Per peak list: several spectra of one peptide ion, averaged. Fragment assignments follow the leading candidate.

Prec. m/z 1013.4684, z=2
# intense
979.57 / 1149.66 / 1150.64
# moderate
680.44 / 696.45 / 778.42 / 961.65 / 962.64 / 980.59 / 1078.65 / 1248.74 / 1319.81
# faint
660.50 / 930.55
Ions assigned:
660.50: y14++
680.44: y6
778.42: b7
930.55: b9-H2O
979.57: y10
980.59: y10 iso1
1078.65: y11
1149.66: y12
1150.64: y12 iso1
1248.74: y13
1319.81: y14
Matches:
  SLM[Oxidation]DDEAVAVGGANHSHATK | probable, 90%
Mods: oxidation on M3
Monoisotopic mass: 2024.9222 Da
Residues the ladder does not order: S1-E6, G11-N14, H15-K20

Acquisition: Biological source: Zea mays. The fragmentation method was HCD. MS2 resolution: low (0.5 m/z tolerance).